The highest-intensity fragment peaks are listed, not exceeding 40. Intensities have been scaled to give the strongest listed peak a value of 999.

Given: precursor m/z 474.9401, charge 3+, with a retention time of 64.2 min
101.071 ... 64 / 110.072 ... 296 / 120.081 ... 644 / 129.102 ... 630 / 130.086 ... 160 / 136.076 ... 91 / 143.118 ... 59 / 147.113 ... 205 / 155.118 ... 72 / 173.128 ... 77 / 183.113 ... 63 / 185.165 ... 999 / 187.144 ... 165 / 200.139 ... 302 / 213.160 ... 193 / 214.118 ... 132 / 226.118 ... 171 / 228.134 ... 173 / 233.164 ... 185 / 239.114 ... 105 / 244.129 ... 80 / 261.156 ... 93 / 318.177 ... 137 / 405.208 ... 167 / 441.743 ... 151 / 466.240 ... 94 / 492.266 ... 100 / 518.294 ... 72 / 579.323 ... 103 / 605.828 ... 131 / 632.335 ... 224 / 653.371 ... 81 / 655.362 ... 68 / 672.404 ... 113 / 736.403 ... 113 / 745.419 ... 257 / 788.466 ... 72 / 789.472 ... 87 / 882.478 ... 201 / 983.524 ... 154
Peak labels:
  147.11 y1+ +K
  261.16 y2+ +N
  318.18 y3+ +G
  405.21 y4+ +S
  518.29 y5+ +L
  632.34 y6+ +N
  745.42 y7+ +L
  882.48 y8+ +H
  441.74 y8++
  983.52 y9+ +T
  492.27 y9++
  605.83 y11++ +NL
  655.36 y12++ +V
  213.16 b2+ +LV
  129.10 y1-H2O+
  130.09 y1-NH3+
  244.13 y2-NH3+
  185.17 a2+
  200.14 int(NL-CO)
  214.12 int(VN)
  228.13 int(NL)
  239.11 int(TH)
  466.24 int(NLTH)
  110.07 imm(H)
Candidate: LVNLTHLNLSGNK
Match probability: 0.99
Explained intensity: 70% | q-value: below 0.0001 | Source protein: Acidic leucine-rich nuclear phosphoprotein 32 family member (LOC127359619, A0A8C4E3Q3) | Position in protein: 87-99 | Protein's organism: Dicentrarchus labrax | Precursor neutral mass: 1421.798 Da | Residues whose order the peaks leave open: N3-L4

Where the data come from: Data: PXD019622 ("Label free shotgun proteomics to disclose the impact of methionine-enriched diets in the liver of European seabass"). The sample originates from Dicentrarchus labrax. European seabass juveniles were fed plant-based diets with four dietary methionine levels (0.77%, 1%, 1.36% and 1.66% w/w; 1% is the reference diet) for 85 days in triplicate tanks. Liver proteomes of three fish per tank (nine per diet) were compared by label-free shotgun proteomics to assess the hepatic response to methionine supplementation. The protein sample was treated with trypsin for digestion. The instrument used was Q Exactive.